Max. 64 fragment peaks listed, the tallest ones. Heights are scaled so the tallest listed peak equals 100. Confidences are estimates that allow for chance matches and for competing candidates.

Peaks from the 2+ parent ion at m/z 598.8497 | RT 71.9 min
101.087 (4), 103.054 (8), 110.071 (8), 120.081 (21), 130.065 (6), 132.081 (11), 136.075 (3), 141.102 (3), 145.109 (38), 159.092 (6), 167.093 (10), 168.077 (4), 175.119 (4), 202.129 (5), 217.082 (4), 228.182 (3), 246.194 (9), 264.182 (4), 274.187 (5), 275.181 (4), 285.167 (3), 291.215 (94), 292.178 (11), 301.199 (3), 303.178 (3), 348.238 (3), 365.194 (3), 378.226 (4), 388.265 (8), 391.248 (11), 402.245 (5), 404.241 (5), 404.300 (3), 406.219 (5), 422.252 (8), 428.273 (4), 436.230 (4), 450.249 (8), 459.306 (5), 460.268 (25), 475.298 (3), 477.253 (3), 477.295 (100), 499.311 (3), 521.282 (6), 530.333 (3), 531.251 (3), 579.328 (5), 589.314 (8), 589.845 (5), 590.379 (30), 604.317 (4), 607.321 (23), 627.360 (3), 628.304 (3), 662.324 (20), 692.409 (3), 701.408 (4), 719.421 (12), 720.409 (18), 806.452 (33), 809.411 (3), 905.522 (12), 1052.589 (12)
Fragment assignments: y2 477.295; y1 291.215; whole tag 145.109; y5 806.452; y3 590.379; b3-H2O 460.268; b4 607.321; immonium F 120.081; b5 720.409; y6 905.522; y4 719.421; b1 292.178; b2 391.248; b4-H2O 589.314; immonium W 159.092; a4 579.328; y1-NH3 274.187; precursor-H2O(2+) 589.845; y4-H2O 701.408; a1 264.182; SE internal 217.082; a5 692.409
Interpretation: (itraq4)-FVSELWK(itraq4) 0.99
Modified residues: an iTRAQ 4-plex tag on the N-terminus and an iTRAQ 4-plex tag on K7
Elemental formula: C53[13C]6H89N11[15N]2O13
Theoretical neutral mass: 1195.6845 Da
Backbone bonds with an ion: 6 of 6
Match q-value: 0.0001
Protein: Myosin-9 (MYH9, P35579)
Position in protein: 607-613
Species: Homo sapiens
Measured neutral mass: 1195.685 Da
Residues whose order the peaks leave open: none

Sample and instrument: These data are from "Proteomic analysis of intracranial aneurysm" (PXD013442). Source organism: Homo sapiens. Recorded for this sample: material: brain vessel tissue; groups in itraq mix: control and three intracranial aneurysm subgroups (pooled). enzyme=trypsin. Spectra from LTQ Orbitrap, fragmentation method HCD.